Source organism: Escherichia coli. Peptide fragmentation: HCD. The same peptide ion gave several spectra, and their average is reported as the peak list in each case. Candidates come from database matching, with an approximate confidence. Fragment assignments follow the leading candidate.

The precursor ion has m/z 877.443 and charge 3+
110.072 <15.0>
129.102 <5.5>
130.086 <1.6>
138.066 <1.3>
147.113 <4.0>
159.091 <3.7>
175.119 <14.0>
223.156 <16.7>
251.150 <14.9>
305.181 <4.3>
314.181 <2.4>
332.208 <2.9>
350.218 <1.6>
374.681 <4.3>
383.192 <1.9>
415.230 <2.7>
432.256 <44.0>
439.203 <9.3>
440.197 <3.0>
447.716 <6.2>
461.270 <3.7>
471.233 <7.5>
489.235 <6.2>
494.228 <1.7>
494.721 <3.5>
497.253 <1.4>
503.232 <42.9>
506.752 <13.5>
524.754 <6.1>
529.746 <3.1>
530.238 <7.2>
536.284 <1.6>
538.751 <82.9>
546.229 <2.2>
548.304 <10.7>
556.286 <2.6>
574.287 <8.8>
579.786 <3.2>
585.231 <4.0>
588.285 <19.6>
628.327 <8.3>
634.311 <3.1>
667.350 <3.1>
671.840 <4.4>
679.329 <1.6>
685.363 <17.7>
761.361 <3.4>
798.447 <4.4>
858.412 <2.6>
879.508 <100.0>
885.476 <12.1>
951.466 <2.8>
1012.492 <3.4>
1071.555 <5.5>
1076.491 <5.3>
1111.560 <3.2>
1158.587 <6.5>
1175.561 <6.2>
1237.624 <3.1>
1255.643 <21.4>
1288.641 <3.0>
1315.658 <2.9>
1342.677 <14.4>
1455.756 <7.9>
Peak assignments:
b9++	538.751
b8++	503.232
y12	1255.643
b10++	588.285
y7	685.363
a2	223.156
imm. H	110.072
b2	251.150
y13	1342.677
y9	885.476
y6	548.304
b7++	439.203
y12++	628.327
y14	1455.756
b9-NH3++	530.238
y11	1158.587
b10	1175.561
y10	1071.555
y1-H2O	129.102
b9	1076.491
y8	798.447
y13++	671.840
b6++	374.681
y3	305.181
y1	147.113
imm. W	159.091
y5	461.270
b8-NH3++	494.721
b9-CH4SO	1012.492
b10-CH4SO	1111.560
y12-H2O	1237.624
b9-H2O++	529.746
y7-H2O	667.350
b5	634.311
b11	1288.641
prec++	1315.658
b3-H2O	332.208
b8-H2O++	494.228
y1-NH3	130.086
y10++	536.284
b3	350.218
b12-H2O++	679.329
b4	497.253
Shortlist:
* HIVM[+15.9949]HNEQAVISPSWSIHSGVGTK 99%
Mods: oxidation on M4; Molecular formula: C115H180N34O35S; Calculated mass: 2629.3071 Da; Bond coverage: 20 of 23; Residues whose order the peaks leave open: H1-I2, G20-V21, G22-T23